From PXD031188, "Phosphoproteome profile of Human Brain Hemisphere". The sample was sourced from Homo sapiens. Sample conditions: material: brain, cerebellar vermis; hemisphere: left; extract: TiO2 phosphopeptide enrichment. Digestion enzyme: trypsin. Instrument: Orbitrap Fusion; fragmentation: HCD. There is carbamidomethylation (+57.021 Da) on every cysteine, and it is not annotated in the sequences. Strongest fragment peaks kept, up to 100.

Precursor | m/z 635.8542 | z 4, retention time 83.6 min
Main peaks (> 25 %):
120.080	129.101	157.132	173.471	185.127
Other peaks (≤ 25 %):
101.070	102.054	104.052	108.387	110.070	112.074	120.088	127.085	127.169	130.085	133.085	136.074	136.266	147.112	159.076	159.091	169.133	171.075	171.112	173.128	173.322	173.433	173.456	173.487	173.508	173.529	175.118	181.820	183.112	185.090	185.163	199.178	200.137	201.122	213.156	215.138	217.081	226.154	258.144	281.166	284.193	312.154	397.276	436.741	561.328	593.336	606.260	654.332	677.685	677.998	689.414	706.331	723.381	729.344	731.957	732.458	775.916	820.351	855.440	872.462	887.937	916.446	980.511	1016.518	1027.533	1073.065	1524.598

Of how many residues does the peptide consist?
23 residues.

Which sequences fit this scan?
ALVILAKGAEEMETVIPVDVMRR 99%

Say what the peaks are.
{"Imm-E": 102.054, "Imm-M": 104.052, "a2+": 157.132, "y1+": 175.118, "b2+": 185.127, "y4++": 281.166, "b3+": 284.193, "internal PVD": 312.154, "b4+": 397.276, "y7++": 436.741, "y4+": 561.328, "y10++": 593.336, "y18+++": 677.685, "y12++": 723.381, "y7-NH3+": 855.440, "y7+": 872.462, "y15++": 887.937, "y16++": 916.446, "y17++": 980.511}

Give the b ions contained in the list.
b2, b3 and b4.